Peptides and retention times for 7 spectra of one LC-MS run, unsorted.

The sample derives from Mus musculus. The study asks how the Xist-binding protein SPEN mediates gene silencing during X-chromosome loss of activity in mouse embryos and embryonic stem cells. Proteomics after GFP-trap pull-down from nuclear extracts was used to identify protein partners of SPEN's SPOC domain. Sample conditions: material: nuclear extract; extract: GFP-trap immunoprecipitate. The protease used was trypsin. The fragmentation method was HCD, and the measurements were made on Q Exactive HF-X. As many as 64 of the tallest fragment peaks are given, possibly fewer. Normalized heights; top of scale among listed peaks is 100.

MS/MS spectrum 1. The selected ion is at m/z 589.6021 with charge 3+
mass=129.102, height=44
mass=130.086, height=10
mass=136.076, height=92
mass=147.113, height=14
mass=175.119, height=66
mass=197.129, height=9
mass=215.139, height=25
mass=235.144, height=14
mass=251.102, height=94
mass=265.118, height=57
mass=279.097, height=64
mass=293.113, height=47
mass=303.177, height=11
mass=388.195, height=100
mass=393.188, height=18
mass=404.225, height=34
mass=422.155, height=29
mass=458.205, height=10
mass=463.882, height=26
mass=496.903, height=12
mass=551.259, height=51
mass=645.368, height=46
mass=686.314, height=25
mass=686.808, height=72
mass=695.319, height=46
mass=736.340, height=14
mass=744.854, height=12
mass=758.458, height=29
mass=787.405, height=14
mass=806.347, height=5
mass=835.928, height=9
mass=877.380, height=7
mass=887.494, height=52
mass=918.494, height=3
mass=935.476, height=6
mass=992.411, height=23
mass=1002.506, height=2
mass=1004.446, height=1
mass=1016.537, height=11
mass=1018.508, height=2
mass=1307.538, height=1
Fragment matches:
175.119 → y1 +R
388.195 → y5++
695.319 → y10++
463.882 → y10+++
744.854 → y11++ +V
496.903 → y11+++
551.259 → y12+++ +Y
279.097 → b2 +DY
877.380 → b7
992.411 → b8 +D
1307.538 → b10 +WE
686.314 → y10-H2O++
686.808 → y10-NH3++
736.340 → y11-NH3++
251.102 → a2
197.129 → VP internal
136.076 → Y immonium
Top candidate: DYVPDRMDWERER
Posterior probability: 99%
Eluted at 45.7 min

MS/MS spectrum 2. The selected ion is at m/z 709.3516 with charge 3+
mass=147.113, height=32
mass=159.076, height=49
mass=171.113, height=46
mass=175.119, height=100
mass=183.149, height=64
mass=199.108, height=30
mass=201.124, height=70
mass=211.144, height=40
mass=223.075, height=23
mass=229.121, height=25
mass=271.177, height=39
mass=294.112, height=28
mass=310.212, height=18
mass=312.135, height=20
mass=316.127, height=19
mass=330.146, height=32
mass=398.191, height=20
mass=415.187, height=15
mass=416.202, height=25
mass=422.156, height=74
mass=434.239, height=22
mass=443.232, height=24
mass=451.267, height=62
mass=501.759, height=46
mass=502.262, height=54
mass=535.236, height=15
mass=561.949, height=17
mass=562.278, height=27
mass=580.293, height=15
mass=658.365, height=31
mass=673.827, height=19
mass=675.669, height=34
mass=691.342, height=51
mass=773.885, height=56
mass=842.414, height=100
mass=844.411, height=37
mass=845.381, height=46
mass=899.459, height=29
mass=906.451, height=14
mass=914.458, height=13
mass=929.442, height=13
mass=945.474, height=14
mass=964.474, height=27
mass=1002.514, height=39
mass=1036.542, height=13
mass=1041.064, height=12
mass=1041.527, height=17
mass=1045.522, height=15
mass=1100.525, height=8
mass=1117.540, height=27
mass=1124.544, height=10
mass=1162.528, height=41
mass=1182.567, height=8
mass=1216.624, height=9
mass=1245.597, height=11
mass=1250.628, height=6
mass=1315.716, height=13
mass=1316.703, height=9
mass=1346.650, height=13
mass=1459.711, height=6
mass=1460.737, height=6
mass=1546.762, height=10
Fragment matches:
147.113 → y1 +K
502.262 → y5
658.365 → y6 +R
1002.514 → y9 +GTW
501.759 → y9++
1117.540 → y10 +D
1245.597 → y11 +Q
1346.650 → y12 +T
673.827 → y12++
1546.762 → y14 +SL
773.885 → y14++
842.414 → y15++ +H
964.474 → y17++ +ML
675.669 → y18+++ +P
199.108 → b2 +TP
330.146 → b3 +M
443.232 → b4 +L
580.293 → b5 +H
1124.544 → b10
312.135 → b3-H2O
562.278 → b5-H2O
171.113 → a2
451.267 → LHSL internal
Top candidate: TPMLHSLTQDGTWRPGNSK
Posterior probability: 99%
Eluted at 44.3 min

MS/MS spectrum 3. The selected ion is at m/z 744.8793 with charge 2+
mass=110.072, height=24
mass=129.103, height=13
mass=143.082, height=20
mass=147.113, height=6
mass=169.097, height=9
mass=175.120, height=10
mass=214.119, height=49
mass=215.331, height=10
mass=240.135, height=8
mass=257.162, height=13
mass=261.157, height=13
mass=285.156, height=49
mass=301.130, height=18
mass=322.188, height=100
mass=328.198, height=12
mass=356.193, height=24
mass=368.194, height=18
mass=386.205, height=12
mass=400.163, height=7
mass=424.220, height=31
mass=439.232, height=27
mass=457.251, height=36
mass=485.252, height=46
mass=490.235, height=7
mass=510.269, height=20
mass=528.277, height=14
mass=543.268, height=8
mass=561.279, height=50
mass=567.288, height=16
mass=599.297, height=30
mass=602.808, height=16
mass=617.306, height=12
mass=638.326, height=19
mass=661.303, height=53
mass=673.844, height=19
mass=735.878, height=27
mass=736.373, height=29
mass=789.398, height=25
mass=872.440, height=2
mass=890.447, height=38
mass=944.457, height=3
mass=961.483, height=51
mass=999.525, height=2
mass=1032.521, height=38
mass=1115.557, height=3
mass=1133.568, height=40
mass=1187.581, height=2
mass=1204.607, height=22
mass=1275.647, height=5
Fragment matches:
175.120 → y1 +R
490.235 → y6
661.303 → y8 +GN
789.398 → y9 +K
890.447 → y10 +T
961.483 → y11 +A
1032.521 → y12 +A
1133.568 → y13 +T
567.288 → y13++
1204.607 → y14 +A
602.808 → y14++
1275.647 → y15 +A
638.326 → y15++
673.844 → y16++ +A
143.082 → b2 +AA
214.119 → b3 +A
285.156 → b4 +A
356.193 → b5 +A
528.277 → b7 +TA
999.525 → b12
872.440 → y10-H2O
944.457 → y11-NH3
1115.557 → y13-H2O
1187.581 → y14-NH3
439.232 → b6-H2O
510.269 → b7-H2O
257.162 → a4
328.198 → a5
735.878 → prec-H2O++
736.373 → prec-NH3++
Top candidate: AAAAATAATKGNGGGSGR
Posterior probability: 99%
Eluted at 15.5 min

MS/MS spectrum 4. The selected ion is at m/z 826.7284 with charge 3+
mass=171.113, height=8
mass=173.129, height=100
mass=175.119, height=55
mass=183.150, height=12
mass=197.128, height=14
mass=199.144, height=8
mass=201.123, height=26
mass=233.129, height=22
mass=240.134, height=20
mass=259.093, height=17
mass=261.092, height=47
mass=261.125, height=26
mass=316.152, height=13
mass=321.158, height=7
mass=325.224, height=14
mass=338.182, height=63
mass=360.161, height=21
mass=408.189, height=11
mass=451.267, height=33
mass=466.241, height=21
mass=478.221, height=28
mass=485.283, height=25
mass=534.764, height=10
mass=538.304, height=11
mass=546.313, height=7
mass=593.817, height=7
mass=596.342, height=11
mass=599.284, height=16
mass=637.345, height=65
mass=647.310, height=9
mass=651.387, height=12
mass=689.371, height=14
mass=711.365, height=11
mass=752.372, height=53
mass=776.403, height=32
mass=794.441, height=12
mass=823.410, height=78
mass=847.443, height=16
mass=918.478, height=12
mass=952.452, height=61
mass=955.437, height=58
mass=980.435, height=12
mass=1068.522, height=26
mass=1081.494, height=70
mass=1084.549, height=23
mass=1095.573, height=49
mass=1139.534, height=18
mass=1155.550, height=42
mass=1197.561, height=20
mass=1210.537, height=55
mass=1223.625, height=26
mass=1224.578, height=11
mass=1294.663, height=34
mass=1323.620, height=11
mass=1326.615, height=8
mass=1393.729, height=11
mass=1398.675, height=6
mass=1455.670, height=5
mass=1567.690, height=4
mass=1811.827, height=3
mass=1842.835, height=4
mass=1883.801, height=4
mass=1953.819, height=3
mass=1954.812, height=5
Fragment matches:
175.119 → y1 +R
338.182 → y2 +Y
451.267 → y3 +I
637.345 → y4 +W
752.372 → y5 +D
823.410 → y6 +A
952.452 → y7 +E
1081.494 → y8 +E
1210.537 → y9 +E
1323.620 → y10 +L
1567.690 → y12 +DE
1953.819 → y16
1139.534 → y19++ +PVK
201.123 → b2 +SI
1155.550 → b11
321.158 → y2-NH3
173.129 → a2
197.128 → PV internal
259.093 → EE internal
325.224 → PVK internal
596.342 → PVKAAE internal
1954.812 → y16 M+1
Top candidate: SIPVKAAEDDELEEEADWIYR
Posterior probability: 99%
Eluted at 71.8 min

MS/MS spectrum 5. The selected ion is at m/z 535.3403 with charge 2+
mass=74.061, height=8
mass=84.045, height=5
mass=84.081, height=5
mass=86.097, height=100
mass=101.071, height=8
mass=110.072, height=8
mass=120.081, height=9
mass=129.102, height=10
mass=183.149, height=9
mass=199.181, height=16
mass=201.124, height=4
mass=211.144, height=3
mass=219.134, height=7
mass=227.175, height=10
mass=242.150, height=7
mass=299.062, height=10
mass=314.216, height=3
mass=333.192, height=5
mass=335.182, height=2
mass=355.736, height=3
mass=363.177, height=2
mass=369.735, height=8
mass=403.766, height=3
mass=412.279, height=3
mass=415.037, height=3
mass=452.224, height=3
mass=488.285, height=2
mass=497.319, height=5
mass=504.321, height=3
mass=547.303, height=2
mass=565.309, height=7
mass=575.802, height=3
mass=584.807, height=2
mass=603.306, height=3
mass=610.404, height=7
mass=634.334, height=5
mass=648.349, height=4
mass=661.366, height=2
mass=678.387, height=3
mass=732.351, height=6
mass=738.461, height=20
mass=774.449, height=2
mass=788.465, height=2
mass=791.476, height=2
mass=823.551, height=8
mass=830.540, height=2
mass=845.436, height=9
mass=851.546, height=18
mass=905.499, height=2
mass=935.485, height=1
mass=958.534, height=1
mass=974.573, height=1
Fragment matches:
219.134 → y2 +LS
497.319 → b4
610.404 → b5 +L
738.461 → b6 +Q
369.735 → b6++
851.546 → b7 +L
201.124 → y2-H2O
823.551 → a7
242.150 → LQ internal
84.045 → Q-NH3 immonium
86.097 → L/I immonium
101.071 → Q immonium
Top candidate: LRQVLQLLS
Posterior probability: 95%
Probably mixed in: LLIEDLEAR, 2+, precursor 536.31. Ions: b2 227.175, y4 488.285, y5 603.306, y6 732.351, y7 845.436
Eluted at 63.4 min

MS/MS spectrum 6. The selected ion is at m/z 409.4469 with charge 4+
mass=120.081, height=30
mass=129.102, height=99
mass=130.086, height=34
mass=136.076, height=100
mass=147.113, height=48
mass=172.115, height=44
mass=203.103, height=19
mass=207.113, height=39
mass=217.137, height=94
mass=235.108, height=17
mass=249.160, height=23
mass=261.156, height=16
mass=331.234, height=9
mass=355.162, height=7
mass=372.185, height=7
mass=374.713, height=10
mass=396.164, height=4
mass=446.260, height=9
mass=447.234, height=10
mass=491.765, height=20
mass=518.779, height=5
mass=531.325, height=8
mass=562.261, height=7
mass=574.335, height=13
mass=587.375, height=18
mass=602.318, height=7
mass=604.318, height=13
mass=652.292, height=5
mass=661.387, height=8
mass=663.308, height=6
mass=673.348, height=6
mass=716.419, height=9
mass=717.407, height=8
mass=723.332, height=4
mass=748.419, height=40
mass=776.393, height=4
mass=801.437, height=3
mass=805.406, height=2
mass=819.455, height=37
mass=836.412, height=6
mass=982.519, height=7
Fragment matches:
147.113 → y1 +K
261.156 → y2 +N
447.234 → y3 +W
562.261 → y4 +D
663.308 → y5 +T
776.393 → y6 +L
372.185 → b3 +KEN
129.102 → y1-H2O
130.086 → y1-NH3
355.162 → b3-NH3
Top candidate: KENEDDKLTDWNK
Posterior probability: 99%
Eluted at 29.1 min

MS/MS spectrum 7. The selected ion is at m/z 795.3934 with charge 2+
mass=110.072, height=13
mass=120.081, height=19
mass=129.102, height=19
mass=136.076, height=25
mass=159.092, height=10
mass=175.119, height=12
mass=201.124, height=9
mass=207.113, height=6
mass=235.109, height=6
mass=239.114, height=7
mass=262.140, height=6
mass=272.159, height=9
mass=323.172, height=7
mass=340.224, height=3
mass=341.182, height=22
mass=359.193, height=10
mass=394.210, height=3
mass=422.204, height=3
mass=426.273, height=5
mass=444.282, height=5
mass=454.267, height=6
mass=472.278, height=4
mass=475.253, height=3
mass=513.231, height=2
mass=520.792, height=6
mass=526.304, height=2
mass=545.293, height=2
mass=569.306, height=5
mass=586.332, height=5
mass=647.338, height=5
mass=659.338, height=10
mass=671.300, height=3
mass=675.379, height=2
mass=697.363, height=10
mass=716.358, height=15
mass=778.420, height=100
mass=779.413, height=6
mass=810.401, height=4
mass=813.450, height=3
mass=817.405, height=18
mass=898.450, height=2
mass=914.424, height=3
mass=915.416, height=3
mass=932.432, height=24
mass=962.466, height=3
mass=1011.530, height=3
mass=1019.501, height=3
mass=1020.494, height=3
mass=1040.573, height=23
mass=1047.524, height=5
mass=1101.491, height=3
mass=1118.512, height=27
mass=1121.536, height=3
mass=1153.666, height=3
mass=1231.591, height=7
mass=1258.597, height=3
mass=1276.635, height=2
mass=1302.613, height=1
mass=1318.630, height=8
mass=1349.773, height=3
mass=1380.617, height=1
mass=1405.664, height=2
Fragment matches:
262.140 → y2 +DK
475.253 → y4 +NV
659.338 → y6 +PS
716.358 → y7 +G
817.405 → y8 +T
932.432 → y9 +D
1118.512 → y10 +W
1231.591 → y11 +L
1318.630 → y12 +S
272.159 → b3 +TGL
359.193 → b4 +S
472.278 → b5 +L
129.102 → y1-H2O
914.424 → y9-H2O
1101.491 → y10-NH3
341.182 → b4-H2O
454.267 → b5-H2O
444.282 → a5
513.231 → PSNVD internal
159.092 → W immonium
Top candidate: TGLSLWDTGPSNVDK
Posterior probability: 99%
Eluted at 64.6 min